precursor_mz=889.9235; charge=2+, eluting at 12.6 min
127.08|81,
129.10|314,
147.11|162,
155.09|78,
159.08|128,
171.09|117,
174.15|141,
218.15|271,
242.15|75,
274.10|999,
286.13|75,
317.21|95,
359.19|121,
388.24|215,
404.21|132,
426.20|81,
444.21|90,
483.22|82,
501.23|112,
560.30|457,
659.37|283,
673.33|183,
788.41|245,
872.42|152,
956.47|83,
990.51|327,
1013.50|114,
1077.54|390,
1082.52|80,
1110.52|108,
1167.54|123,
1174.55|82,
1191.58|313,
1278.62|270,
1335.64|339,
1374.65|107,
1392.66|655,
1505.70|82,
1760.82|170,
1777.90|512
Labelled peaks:
m/z 147.11: y(1)
m/z 218.15: y(2)
m/z 317.21: y(3)
m/z 560.30: y(6)
m/z 659.37: y(7)
m/z 788.41: y(8)
m/z 990.51: y(10)
m/z 1077.54: y(11)
m/z 1191.58: y(12)
m/z 1278.62: y(13)
m/z 1335.64: y(14)
m/z 1392.66: y(15)
m/z 159.08: b(2)
m/z 274.10: b(3)
m/z 444.21: b(5)
m/z 501.23: b(6)
m/z 129.10: y(1)-H2O
m/z 1174.55: y(12)-NH3
m/z 1374.65: y(15)-H2O
m/z 426.20: b(5)-H2O
m/z 483.22: b(6)-H2O
m/z 242.15: AVA internal
Peptide matches:
- TGDLGGSNSTTEVGDAVAK, very strong
Chemical formula: C71H119N21O32
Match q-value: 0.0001
Order not fixed by the main ion series: T1-G2, G14-A16

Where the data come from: Protein digestion was performed with trypsin.